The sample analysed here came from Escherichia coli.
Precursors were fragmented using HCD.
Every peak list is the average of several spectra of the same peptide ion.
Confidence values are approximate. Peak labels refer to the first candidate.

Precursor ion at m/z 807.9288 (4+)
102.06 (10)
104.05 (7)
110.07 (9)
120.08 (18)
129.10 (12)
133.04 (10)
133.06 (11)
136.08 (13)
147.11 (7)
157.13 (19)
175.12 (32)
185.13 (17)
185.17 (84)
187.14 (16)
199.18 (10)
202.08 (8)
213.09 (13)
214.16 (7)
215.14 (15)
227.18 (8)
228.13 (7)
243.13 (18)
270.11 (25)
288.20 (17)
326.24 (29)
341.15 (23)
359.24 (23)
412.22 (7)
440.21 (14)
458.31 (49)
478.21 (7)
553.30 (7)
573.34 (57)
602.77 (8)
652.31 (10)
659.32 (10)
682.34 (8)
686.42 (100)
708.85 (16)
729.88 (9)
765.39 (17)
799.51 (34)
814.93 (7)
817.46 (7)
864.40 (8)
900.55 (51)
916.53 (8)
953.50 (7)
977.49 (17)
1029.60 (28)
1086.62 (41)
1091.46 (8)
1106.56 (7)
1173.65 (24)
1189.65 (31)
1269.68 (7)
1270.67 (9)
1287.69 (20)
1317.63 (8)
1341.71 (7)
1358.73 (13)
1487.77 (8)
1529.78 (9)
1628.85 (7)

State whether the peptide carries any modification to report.
Yes, this peptide carries carbamidomethylation on C10.

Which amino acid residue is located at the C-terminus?
R, that is, arginine.

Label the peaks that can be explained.
175.12 y1 +R, 288.20 y2 +L, 359.24 y3 +A, 458.31 y4 +V, 573.34 y5 +D, 686.42 y6 +L, 799.51 y7 +I, 900.55 y8 +T, 1086.62 y10 +GE, 1173.65 y11 +S, 1287.69 y12 +N, 1358.73 y13 +A, 1487.77 y14 +E, 326.24 b3 +IVI, 916.53 b8, 1029.60 b9 +L, 1189.65 b10 +C(+57.02), 729.88 b13^2 +PDG, 1529.78 b14 +A, 765.39 b14^2, 1628.85 b15 +V, 814.93 b15^2, 1270.67 y12-NH3, 1341.71 y13-NH3, 1269.68 b11-NH3, 185.17 a2, 157.13 AL-CO internal, 185.13 AL internal, 187.14 TI-CO internal, 199.18 IL-CO internal, 202.08 NS internal, 213.09 PD internal, 215.14 TI internal, 227.18 IL internal, 228.13 GAV internal, 243.13 LE internal, 270.11 PDG internal, 341.15 PDGA internal, 440.21 PDGAV internal, 478.21 PHQD internal, 553.30 PDGAVL internal, 102.06 E immonium, 110.07 H immonium, 133.04 C(cam) immonium

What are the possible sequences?
  IVILPHQDLC(+57.02)PDGAVLEANSGETILDVALR (confidence 99%)

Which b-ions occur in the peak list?
b3, b8, b9, b10, b13, b14 and b15.

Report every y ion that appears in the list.
y1, y2, y3, y4, y5, y6, y7, y8, y10, y11, y12, y13 and y14.

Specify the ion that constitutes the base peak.
That peak, m/z 686.42, is y6: the last 6 residues (LDVALR), charge 1+.

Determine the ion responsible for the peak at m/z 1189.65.
The peak at m/z 1189.65 belongs to b10, i.e. the first 10 residues (IVILPHQDLC), charge 1+.